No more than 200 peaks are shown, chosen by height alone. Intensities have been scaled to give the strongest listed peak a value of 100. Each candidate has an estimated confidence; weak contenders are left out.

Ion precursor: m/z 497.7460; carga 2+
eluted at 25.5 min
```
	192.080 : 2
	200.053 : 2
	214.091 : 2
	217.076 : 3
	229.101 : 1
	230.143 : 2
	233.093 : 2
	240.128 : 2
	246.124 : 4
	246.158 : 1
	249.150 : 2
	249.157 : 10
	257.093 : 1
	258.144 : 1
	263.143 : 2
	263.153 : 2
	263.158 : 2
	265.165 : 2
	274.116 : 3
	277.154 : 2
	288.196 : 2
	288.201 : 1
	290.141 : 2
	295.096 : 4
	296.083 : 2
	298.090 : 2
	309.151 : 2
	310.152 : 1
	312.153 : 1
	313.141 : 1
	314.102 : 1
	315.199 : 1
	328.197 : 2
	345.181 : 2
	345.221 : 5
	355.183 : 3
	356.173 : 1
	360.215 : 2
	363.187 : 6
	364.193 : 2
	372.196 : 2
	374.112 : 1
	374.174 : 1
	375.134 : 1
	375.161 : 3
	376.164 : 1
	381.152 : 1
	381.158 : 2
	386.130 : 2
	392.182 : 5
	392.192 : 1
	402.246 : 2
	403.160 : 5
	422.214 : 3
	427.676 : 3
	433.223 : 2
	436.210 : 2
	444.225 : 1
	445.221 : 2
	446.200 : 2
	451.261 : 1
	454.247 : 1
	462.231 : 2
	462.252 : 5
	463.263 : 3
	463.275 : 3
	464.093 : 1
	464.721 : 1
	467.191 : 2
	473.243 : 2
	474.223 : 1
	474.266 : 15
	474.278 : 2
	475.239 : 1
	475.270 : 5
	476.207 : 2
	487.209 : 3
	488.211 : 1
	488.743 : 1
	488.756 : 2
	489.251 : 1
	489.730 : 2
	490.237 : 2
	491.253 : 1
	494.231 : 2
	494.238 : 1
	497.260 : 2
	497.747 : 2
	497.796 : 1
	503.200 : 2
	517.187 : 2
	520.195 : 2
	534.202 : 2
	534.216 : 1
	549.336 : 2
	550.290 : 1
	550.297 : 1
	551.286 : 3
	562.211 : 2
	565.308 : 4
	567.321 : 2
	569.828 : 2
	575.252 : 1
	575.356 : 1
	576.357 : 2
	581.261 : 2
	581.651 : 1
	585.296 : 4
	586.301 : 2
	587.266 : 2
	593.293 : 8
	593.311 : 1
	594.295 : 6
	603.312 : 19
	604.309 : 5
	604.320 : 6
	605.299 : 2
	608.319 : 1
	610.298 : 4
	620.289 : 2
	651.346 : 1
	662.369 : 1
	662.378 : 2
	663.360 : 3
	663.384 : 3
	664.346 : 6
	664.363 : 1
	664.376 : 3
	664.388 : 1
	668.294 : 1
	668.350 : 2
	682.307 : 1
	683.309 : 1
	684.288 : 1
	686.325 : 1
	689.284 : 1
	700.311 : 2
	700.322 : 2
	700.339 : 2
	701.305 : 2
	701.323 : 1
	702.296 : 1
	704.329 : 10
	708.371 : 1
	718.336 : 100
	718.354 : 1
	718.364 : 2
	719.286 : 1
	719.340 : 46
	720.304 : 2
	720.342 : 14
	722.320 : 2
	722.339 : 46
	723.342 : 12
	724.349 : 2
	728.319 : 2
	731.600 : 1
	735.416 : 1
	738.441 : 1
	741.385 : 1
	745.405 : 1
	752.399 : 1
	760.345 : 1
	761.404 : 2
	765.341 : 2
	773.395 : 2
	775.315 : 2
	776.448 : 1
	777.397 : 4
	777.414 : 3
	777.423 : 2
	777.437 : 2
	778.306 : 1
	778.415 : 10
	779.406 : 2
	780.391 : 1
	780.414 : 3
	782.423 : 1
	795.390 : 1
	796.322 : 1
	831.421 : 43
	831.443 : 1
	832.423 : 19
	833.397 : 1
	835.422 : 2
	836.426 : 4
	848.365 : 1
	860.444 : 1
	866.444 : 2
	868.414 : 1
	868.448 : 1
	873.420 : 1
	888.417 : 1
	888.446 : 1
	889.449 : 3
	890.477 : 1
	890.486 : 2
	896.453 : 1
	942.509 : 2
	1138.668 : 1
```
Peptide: YLDEEVAR - 99%
Modified residues: none
Formula: C43H67N11O16
Theoretical neutral mass: 993.4767 Da
Error: +0.7 ppm
Intensity explained: 34%
Cleavages seen: 6 of 7
Source protein: Adenosylhomocysteinase (ahcY, A0ABY6HV84)
Protein positions: 400-407
Order taken from the database: A7-R8
Peaks accounted for: 246.158 is y2; 249.157 is a2; 277.154 is b2; 328.197 is y3-NH3; 345.221 is y3; 374.174 is b3-H2O; 392.182 is b3; 474.266 is y4; 475.270 is y4 M+1; 488.743 is p-H2O(2+); 497.747 is p(2+); 585.296 is y5-H2O; 586.301 is y5-H2O M+1; 603.312 is y5; 604.320 is y5 M+1; 700.322 is y6-H2O; 701.305 is y6-NH3; 701.323 is y6-H2O M+1; 718.336 is y6; 831.421 is y7; 832.423 is y7 M+1

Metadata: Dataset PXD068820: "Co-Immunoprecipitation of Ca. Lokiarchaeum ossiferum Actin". This sample is of Candidatus Lokiarchaeum ossiferum origin. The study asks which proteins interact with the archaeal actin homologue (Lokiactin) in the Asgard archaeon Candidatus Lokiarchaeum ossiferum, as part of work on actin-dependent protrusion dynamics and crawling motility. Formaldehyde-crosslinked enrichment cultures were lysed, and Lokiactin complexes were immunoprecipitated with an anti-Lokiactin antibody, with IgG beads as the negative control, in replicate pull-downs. Experimental condition: material: formaldehyde-crosslinked cell lysate; treatment: IgG beads (control); extract: immunoprecipitation, on-bead digest. Digested with trypsin. Mass spectrometer: timsTOF HT.